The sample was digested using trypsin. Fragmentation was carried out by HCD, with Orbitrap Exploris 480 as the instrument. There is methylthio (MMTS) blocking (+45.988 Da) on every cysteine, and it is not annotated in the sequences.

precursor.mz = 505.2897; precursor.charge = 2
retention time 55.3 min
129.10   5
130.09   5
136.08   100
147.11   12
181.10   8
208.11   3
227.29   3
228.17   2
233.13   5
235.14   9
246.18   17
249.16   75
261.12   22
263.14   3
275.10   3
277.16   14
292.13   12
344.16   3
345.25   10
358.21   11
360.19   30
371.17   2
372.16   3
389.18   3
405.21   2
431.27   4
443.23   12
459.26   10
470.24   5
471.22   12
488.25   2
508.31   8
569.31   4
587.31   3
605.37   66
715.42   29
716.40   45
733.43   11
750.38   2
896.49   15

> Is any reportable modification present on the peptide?
No, nothing to report.

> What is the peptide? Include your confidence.
1. LYQPYVVK (0.99)

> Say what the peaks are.
129.10 (y1-H2O+); 130.09 (y1-NH3+); 136.08 (imm Y); 147.11 (y1+); 228.17 (y2-H2O+); 233.13 (internal-PY-CO); 235.14 (internal-YV-CO); 246.18 (y2+); 249.16 (a2+); 261.12 (internal-PY); 263.14 (internal-YV); 277.16 (b2+); 292.13 (internal-YQ); 345.25 (y3+); 360.19 (internal-PYV); 389.18 (internal-YQP); 405.21 (b3+); 459.26 (internal-PYVV); 488.25 (internal-QPYV); 508.31 (y4+); 605.37 (y5+); 716.40 (y6-NH3+); 733.43 (y6+); 896.49 (y7+)

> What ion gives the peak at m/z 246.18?
Peak at m/z 246.18, assigned y2+: the last 2 residues (VK), charge 1+.

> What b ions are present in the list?
b2 and b3.